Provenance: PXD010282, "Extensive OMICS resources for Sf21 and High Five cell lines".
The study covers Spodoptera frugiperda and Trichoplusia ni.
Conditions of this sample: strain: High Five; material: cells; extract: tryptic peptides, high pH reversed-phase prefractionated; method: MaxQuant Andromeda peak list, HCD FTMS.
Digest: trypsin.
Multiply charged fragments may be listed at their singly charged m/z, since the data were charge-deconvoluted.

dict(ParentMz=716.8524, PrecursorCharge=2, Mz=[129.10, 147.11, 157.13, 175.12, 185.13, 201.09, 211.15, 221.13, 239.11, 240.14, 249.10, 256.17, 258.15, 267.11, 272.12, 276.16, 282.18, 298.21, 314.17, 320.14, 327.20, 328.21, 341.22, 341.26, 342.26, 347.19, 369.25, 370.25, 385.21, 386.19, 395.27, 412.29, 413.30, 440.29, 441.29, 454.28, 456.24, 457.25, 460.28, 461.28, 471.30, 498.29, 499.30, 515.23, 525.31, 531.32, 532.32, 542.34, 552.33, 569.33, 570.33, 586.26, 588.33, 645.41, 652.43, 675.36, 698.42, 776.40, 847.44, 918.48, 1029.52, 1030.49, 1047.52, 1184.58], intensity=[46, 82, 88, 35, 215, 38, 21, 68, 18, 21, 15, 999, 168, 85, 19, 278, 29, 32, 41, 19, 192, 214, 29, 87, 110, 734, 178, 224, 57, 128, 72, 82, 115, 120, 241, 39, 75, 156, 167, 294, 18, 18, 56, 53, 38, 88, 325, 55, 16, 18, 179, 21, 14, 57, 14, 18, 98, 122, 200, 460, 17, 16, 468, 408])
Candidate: TFHEAATSHYIR - 99%
Backbone bonds with an ion: 8 of 11 | Neutral mass: 1431.690 Da | Order taken from the database: T1-F2, H9-I11
Ions assigned: 175.12 y1, 221.13 a2, 272.12 internal-EAA, 386.19 b3, 515.23 b4, 586.26 b5, 588.33 y4, 675.36 y5, 776.40 y6, 847.44 y7, 918.48 y8, 1029.52 y9-H2O, 1030.49 y9-NH3, 1047.52 y9, 1184.58 y10